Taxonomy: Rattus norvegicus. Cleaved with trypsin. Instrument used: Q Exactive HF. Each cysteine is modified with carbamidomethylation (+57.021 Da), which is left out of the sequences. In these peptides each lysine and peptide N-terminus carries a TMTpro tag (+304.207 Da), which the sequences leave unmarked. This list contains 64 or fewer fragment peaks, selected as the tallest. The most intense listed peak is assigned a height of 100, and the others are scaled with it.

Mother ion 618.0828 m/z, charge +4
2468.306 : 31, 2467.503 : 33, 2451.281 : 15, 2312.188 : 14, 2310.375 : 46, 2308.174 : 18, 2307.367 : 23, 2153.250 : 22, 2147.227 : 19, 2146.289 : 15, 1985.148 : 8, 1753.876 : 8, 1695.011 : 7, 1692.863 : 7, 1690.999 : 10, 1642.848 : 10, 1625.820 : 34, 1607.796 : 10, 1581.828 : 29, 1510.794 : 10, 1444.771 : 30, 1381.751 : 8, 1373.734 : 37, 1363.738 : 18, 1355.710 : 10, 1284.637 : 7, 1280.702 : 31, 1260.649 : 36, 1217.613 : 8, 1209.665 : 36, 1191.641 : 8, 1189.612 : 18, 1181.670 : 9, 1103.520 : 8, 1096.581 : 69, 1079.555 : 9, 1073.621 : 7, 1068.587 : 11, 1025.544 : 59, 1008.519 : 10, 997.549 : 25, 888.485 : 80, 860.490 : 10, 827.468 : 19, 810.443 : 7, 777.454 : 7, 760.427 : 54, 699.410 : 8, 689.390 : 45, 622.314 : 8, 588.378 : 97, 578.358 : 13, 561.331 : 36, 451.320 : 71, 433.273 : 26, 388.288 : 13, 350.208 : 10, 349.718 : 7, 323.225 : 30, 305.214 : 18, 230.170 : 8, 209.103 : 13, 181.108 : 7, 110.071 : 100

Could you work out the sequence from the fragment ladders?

Since the precursor at m/z 618.0828 has charge 4+, its neutral mass is 2468.302 Da.

y series, read from the C-terminus, beginning at water plus a proton (19.018):
y1 451.320: +432.302 = K(+304.21)
y2 588.378: +137.058 = H
y? 1189.612: +601.234 = an open gap
y? 1260.649: +71.037 = A
y? 1373.734: +113.085 = L/I
y? 1444.771: +71.037 = A
y? 1581.828: +137.057 = H
Subtracting the last y ion from MH+: 887.48 = an open gap

We read the b series from the N-terminus, starting from a proton (1.007):
b1 433.273: +432.266 = Q with the terminal +304.21
b2 561.331: +128.058 = Q
b3 689.390: +128.059 = Q
b4 760.427: +71.037 = A
b5 888.485: +128.058 = Q
b6 1025.544: +137.059 = H
b7 1096.581: +71.037 = A
b8 1209.665: +113.084 = L/I
b9 1280.702: +71.037 = A
b10 1381.751: +101.049 = T
b11 1510.794: +129.043 = E
b12 1625.820: +115.026 = D
b13 1753.876: +128.056 = Q
Delta (MH+ - H2O - last b): 697.42 = an open gap

Across the two ladders, b 1753.876 to the complement of y 588.378: 128.06 = Q

The matching peptide is QQQAQHAIATEDQQHK; 2468.302 Da is its calculated mass. These steps cannot tell L from I.

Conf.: 99%
Peak labels: 110.071 imm H, 181.108 int(HA-CO), 209.103 int(HA), 305.214 tag ion, 350.208 y3-NH3^2, 433.273 b1, 451.320 y1, 561.331 b2, 588.378 y2, 622.314 y8-NH3^2, 689.390 b3, 699.410 y3-NH3, 760.427 b4, 827.468 y4-NH3, 860.490 a5, 888.485 b5, 997.549 a6, 1008.519 b6-NH3, 1025.544 b6, 1068.587 a7, 1079.555 b7-NH3, 1096.581 b7, 1181.670 a8, 1189.612 y7, 1209.665 b8, 1260.649 y8, 1280.702 b9, 1363.738 b10-H2O, 1373.734 y9, 1381.751 b10, 1444.771 y10, 1510.794 b11, 1581.828 y11, 1607.796 b12-H2O, 1625.820 b12, 1692.863 y12-NH3, 1753.876 b13